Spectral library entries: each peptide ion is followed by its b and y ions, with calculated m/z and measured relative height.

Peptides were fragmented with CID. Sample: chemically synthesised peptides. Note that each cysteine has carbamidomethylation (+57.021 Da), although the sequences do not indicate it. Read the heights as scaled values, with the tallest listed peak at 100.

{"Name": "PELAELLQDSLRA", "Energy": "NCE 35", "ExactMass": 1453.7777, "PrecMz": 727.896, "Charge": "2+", "mz_array": [227.103, 340.187, 359.240, 411.224, 522.788, 540.266, 561.299, 614.848, 653.350, 679.370, 683.372, 689.358, 766.435, 802.442, 894.493, 915.526, 1009.520, 1096.552, 1209.636, 1228.690, 1357.732], "intensity_array": [11.4, 4.5, 22.7, 4.5, 2.3, 38.6, 4.5, 15.9, 77.3, 6.8, 22.7, 6.8, 2.3, 100.0, 2.3, 93.2, 4.5, 11.4, 4.5, 45.5, 4.5], "ann": ["b2", "b3", "y3", "b4", "y9++", "b5", "y5", "y11++", "b6", "y12++", "b12++", "y6", "b7", "y7", "b8", "y8", "b9", "b10", "b11", "y11", "y12"]}

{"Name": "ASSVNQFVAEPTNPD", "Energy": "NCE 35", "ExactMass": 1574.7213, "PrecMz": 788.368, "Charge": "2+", "mz_array": [231.098, 345.177, 543.241, 587.278, 672.284, 734.347, 743.321, 833.415, 842.389, 904.452, 989.457, 1033.495, 1117.516, 1231.595, 1345.638], "intensity_array": [4.0, 4.0, 100.0, 4.0, 31.0, 10.0, 48.0, 24.0, 19.0, 21.0, 11.0, 68.0, 2.0, 7.0, 22.0], "ann": ["y2", "b4", "y5", "b6", "y6", "b7", "y7", "b8", "y8", "b9", "y9", "b10", "y10", "b12", "b13"]}

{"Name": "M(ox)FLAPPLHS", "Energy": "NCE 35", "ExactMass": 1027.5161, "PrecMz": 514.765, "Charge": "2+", "mz_array": [243.109, 295.111, 408.195, 453.246, 462.244, 479.232, 550.298, 576.285, 621.336, 734.420, 786.422, 881.488], "intensity_array": [3.0, 31.0, 67.0, 4.0, 12.0, 66.0, 100.0, 1.0, 67.0, 29.0, 2.0, 1.0], "ann": ["y2", "b2", "b3", "y4", "b8++", "b4", "y5", "b5", "y6", "y7", "b7", "y8"]}